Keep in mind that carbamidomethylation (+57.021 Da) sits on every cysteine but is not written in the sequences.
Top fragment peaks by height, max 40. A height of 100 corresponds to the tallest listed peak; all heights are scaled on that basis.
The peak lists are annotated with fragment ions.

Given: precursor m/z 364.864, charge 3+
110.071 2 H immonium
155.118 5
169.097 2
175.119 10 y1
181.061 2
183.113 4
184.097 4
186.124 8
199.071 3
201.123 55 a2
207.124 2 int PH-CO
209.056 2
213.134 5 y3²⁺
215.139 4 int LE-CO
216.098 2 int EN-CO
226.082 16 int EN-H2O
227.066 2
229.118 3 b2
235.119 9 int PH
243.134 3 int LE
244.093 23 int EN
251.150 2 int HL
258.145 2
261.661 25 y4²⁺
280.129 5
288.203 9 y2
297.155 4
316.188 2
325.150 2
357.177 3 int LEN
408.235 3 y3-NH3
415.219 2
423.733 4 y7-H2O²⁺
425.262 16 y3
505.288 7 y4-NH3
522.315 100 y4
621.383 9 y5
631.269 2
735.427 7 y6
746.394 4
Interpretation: DLENVPHLR [0.99]
Explained intensity: 85%; Protein match: Prolargin (PRELP, P51888); Position in protein: 345-353; Measured neutral mass: 1091.570 Da; Termini: one end was not made by the enzyme; Stretches of unproven order: D1-L2

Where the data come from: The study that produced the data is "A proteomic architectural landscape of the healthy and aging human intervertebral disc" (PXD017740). The material is from Homo sapiens. Spatial proteomics of human lumbar intervertebral discs from a young and an aged cadaver, sampling 11 locations (outer and inner annulus fibrosus, nucleus pulposus and transition zone) across three disc levels to build a reference proteome and describe age-related changes. Sample conditions: material: intervertebral disc; extract: 4M guanidine hydrochloride extract, tryptic peptides; fraction: high pH reversed-phase fraction 2. Protease: trypsin. Spectra were acquired by HCD fragmentation; the instrument was Orbitrap Fusion Lumos.